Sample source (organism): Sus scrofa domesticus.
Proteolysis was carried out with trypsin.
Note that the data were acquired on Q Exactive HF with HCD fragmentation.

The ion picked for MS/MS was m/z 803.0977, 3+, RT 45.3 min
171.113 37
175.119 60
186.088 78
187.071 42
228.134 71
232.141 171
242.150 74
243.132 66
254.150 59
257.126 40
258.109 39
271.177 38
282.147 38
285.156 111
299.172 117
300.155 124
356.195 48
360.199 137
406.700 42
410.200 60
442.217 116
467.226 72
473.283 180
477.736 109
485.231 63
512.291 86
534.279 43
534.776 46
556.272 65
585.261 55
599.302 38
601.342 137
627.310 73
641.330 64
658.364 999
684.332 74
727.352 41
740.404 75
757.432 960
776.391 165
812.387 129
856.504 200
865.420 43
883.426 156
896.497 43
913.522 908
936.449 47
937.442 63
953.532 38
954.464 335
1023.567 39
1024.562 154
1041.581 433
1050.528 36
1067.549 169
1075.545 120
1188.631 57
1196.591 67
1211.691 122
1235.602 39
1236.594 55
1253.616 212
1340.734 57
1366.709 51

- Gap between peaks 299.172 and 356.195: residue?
  The residue matching the gap of 57.023 is glycine (G), residue mass 57.021.

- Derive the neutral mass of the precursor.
  Applying (m/z − 1.00728) × 3 yields 2406.271 Da.

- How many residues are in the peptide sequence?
  Peptide length = 25 residues.

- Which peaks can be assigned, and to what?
  175.119 (y1 +R); 232.141 (y2 +G); 360.199 (y3 +Q); 473.283 (y4 +L); 601.342 (y5 +Q); 658.364 (y6 +G); 757.432 (y7 +V); 856.504 (y8 +V); 913.522 (y9 +G); 1041.581 (y10 +Q); 1211.691 (y12 +GL); 1340.734 (y13 +E); 228.134 (b3 +VGA); 299.172 (b4 +A); 356.195 (b5 +G); 485.231 (b6 +E); 556.272 (b7 +A); 684.332 (b8 +Q); 812.387 (b9 +Q); 883.426 (b10 +A); 954.464 (b11 +A); 1067.549 (b12 +L); 1196.591 (b13 +E); 1253.616 (b14 +G); 1366.709 (b15 +L); 740.404 (y7-NH3); 896.497 (y9-NH3); 1024.562 (y10-NH3); 467.226 (b6-H2O); 865.420 (b10-H2O); 936.449 (b11-H2O); 937.442 (b11-NH3); 1050.528 (b12-NH3); 1235.602 (b14-H2O); 1236.594 (b14-NH3); 271.177 (a4); 171.113 (internal-GL); 186.088 (internal-QG); 187.071 (internal-GE); 242.150 (internal-LQ); 243.132 (internal-LE); 257.126 (internal-QQ); 258.109 (internal-AGE); 282.147 (internal-LEG-H2O); 285.156 (internal-QGV); 300.155 (internal-LEG)

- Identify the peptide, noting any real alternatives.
  * VGAAGEAQQAALEGLQGVVGQLQGR | 99%

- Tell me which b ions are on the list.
  b3, b4, b5, b6, b7, b8, b9, b10, b11, b12, b13, b14 and b15.